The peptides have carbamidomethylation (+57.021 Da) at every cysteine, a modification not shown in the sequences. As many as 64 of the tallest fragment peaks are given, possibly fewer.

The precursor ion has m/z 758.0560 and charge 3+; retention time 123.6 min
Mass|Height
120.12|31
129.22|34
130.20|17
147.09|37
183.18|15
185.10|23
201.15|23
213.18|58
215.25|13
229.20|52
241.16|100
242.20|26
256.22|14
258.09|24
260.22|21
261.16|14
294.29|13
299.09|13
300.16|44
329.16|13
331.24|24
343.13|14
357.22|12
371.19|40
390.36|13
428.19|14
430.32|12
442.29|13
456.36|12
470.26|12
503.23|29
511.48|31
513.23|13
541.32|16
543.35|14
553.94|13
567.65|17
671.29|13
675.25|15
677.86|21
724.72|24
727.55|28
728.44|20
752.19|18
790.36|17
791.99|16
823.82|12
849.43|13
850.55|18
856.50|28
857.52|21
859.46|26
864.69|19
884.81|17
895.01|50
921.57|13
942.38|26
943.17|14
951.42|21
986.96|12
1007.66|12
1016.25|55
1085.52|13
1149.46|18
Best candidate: LDAALAAADVLVM(ox)LVDHDEFK
Probability correct: 0.99
PTMs: oxidation on M13; Calculated monoisotopic mass: 2271.1457 Da; Mass error: +0.2 ppm; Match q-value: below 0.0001; Observed mass: 2271.146 Da; Order taken from the database: L1-D2, A8-V12, M13-V15, H17-E19
Annotation: b2 229.20, y16^2+ 895.01, b3 300.16, b4 371.19, y1 147.09, y1-H2O 129.22, F immonium 120.12, a2 201.15, y17^2+ 951.42, p-H2O^3+ 752.19, y9 1149.46, y6 790.36, y5 675.25, y2 294.29, y14^2+ 823.82, y18^2+ 986.96, b10^2+ or a5 456.36

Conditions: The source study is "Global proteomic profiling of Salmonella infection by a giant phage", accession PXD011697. In terms of species, the sample is from Salmonella phage SPN3US. Sample conditions: material: cells; medium: M9CA medium with glucose. Proteins were proteolysed with trypsin. What were the spectra measured on? Orbitrap Fusion Lumos. Low-resolution MS/MS; allow 0.5 m/z on fragment masses.